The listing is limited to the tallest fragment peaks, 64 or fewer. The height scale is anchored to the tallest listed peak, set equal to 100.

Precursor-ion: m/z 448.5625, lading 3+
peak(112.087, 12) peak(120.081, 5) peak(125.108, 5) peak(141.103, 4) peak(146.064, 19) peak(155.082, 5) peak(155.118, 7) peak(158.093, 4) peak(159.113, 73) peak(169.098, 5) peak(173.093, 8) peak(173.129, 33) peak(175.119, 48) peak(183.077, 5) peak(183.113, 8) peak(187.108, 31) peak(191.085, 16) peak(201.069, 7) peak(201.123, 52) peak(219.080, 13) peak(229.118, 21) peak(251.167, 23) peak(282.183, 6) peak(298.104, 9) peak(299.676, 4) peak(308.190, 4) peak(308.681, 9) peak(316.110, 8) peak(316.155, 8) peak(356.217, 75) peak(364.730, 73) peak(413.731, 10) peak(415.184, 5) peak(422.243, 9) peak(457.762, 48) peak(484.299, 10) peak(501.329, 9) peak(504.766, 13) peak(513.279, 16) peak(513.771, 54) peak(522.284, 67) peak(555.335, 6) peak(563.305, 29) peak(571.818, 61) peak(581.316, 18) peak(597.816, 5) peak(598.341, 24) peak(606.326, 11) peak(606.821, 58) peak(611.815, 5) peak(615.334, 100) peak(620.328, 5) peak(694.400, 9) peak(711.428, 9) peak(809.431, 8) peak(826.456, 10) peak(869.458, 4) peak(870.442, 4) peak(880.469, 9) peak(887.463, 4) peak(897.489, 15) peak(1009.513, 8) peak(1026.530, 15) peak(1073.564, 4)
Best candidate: not identified
Precursor neutral mass: 1342.666 Da

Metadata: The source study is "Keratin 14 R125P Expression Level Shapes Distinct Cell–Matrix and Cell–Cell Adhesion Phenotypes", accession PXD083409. The sample analysed here came from Homo sapiens. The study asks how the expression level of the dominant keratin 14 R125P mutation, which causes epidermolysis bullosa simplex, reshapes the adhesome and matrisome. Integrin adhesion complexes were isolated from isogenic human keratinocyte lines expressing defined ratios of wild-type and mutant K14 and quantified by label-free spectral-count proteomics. Recorded for this sample: material: integrin adhesion complexes from keratinocytes; time: 72 h culture; extract: DTBP-crosslinked integrin adhesion complex isolation, in-gel trypsin digestion. Protease for the digest: trypsin. What were the spectra measured on? Q Exactive HF.